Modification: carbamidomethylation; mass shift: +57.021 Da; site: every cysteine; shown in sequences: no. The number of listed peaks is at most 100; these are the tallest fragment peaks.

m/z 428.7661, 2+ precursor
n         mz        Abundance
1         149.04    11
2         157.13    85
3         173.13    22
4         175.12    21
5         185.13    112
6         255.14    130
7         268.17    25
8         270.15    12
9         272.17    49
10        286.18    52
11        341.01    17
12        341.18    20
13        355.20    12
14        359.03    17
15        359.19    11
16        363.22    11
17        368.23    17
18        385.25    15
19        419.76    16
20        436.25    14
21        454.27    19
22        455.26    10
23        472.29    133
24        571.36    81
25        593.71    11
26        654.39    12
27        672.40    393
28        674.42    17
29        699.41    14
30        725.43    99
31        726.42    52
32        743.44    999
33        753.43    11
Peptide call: LATVSLPR
ID confidence: 99%
Modifications: none
Chemical formula: C38H69N11O11
Calculated mass: 855.5178 Da
Cleavages seen: 6 of 7
Peak identities: 157.13 a2, 175.12 y1, 185.13 b2, 255.14 y2-NH3, 268.17 b3-H2O, 272.17 y2, 286.18 b3, 359.19 int(ATVS), 363.22 y7-H2O(2+), 368.23 y3-NH3, 419.76 parent-H2O(2+), 454.27 b5-H2O, 455.26 y4-NH3, 472.29 y4, 571.36 y5, 654.39 y6-H2O, 672.40 y6, 725.43 y7-H2O, 743.44 y7

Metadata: The protease here was trypsin. Acquired on Q Exactive HF.